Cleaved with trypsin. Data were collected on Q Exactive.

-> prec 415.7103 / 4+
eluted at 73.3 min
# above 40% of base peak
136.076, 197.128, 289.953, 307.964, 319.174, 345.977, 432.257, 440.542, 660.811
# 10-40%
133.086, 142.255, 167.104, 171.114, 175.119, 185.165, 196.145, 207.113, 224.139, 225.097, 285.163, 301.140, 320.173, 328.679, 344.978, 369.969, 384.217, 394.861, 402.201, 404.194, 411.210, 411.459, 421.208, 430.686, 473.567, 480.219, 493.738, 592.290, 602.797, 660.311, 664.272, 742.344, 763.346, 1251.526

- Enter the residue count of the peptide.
  A total of 14 residues.

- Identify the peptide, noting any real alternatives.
  QLVDNYRDSHLGSR 0.99

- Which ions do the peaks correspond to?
  175.12 y1, 319.17 y3, 432.26 y4, 285.16 y5²⁺, 328.68 y6²⁺, 602.80 y10²⁺, 402.20 y10³⁺, 660.31 y11²⁺, 440.54 y11³⁺, 473.57 y12³⁺, 224.14 b2-H2O, 493.74 b8-H2O²⁺, 411.21 parent-H2O⁴⁺, 411.46 parent-NH3⁴⁺, 171.11 LG internal, 225.10 SH internal, 320.17 YR internal, 136.08 immonium Y, 660.81 y11²⁺ isotope

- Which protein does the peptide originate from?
  Protein argonaute 1 (AGO1, O04379), residues 231 to 244 (shared; other genes: 2).

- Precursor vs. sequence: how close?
  A theoretical m/z of 415.7104 puts the error at -0.2 ppm.